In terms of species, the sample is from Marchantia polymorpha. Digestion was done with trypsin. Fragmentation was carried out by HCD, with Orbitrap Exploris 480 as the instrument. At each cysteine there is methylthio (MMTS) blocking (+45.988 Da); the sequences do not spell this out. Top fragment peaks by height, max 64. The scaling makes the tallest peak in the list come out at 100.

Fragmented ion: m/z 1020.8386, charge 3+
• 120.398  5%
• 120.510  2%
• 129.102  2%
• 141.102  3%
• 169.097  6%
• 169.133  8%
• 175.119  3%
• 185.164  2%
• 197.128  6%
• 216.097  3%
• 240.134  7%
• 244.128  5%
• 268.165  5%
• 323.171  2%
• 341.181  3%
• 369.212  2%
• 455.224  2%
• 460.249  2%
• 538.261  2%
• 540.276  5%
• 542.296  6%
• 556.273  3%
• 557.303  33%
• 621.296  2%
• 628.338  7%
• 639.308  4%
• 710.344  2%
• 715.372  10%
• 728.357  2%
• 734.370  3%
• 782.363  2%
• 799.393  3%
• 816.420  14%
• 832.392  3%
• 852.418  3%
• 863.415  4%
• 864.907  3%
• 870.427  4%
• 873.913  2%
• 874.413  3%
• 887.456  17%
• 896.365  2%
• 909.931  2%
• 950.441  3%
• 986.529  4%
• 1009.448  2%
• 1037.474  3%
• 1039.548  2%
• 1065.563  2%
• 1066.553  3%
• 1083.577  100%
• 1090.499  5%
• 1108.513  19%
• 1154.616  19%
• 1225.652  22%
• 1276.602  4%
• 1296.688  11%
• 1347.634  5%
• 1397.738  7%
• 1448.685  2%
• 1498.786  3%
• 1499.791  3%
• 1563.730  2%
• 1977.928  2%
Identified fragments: [(175.119, "y1"), (460.249, "y4"), (557.303, "y5"), (628.338, "y6"), (715.372, "y7"), (816.420, "y8"), (887.456, "y9"), (986.529, "y10"), (1083.577, "y11"), (542.296, "y11++"), (1154.616, "y12"), (1225.652, "y13"), (1296.688, "y14"), (1397.738, "y15"), (1498.786, "y16"), (734.370, "b6"), (863.415, "b7"), (950.441, "b8"), (1037.474, "b9"), (1108.513, "b10"), (1276.602, "b12"), (1347.634, "b13"), (1448.685, "b14"), (832.392, "b16++"), (1977.928, "b20"), (540.276, "y5-NH3"), (799.393, "y8-NH3"), (870.427, "y9-NH3"), (1065.563, "y11-H2O"), (1066.553, "y11-NH3"), (1090.499, "b10-H2O"), (873.913, "b17-H2O++"), (185.164, "a2"), (141.102, "internal AP-CO"), (169.097, "internal AP"), (169.133, "internal PV-CO"), (197.128, "internal PV"), (216.097, "internal TN"), (240.134, "internal APA"), (244.128, "internal DK"), (268.165, "internal APV"), (341.181, "internal PAAT"), (369.212, "internal PVAT"), (455.224, "internal PAATN"), (556.273, "internal PAATNT"), (874.413, "b17-H2O++ iso1"), (1499.791, "y16 iso1")]
Peptide candidates:
1) VLDKYDESSAPAATNTTAAAPVATSAPPSTR | firm, 99%
Mods: none; Formula: C130H210N36O49; Calculated mass: 3059.5047 Da; Precursor mass error: -3.5 ppm